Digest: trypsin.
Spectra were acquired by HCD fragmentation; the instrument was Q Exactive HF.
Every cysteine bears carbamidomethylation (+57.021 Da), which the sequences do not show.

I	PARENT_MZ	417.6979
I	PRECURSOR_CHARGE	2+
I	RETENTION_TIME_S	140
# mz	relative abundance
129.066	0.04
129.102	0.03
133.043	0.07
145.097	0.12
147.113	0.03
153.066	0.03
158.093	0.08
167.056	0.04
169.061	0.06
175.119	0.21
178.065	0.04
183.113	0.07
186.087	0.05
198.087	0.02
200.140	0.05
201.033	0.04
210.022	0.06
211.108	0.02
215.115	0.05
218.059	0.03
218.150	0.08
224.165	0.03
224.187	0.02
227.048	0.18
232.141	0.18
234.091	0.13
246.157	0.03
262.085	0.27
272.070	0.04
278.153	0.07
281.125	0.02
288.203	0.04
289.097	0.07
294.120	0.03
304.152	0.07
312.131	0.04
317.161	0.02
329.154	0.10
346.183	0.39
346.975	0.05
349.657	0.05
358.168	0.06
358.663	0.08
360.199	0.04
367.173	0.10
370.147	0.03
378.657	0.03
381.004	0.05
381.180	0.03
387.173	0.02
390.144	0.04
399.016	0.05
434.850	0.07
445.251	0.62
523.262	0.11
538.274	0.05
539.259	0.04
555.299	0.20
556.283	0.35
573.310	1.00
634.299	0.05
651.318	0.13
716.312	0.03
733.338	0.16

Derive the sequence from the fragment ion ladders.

The precursor's neutral mass is 833.381 Da, given m/z 417.6979 and charge 2+.

y ladder from the C-terminus, baseline water + proton = 19.018:
y1 175.119: +156.101 = R
y2 232.141: +57.022 = G
y3 346.183: +114.042 = N
y4 445.251: +99.068 = V
y5 573.310: +128.059 = Q
y6 733.338: +160.028 = C(+57.02)
The last y ion falls 101.05 short of MH+, which corresponds to T

From the N-terminus, the b series, with one proton (1.007) as its origin:
b2 262.085: +261.078 = a mass that would fit C(+57.02) + T, or M(+15.99) + N
b3 390.144: +128.059 = Q

The matched peptide reads TCQVNGR and has a calculated mass of 833.381 Da.

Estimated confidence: very strong, 99%
Peak identities: y1 (175.119) | y2 (232.141) | y3 (346.183) | y4 (445.251) | y5 (573.310) | y6 (733.338) | y6(2+) (367.173) | b2 (262.085) | b3 (390.144) | y1-NH3 (158.093) | y2-NH3 (215.115) | y3-NH3 (329.154) | y5-NH3 (556.283) | y6-NH3 (716.312) | y6-NH3(2+) (358.663) | a2 (234.091) | internal CQ (289.097) | imm. C(cam) (133.043)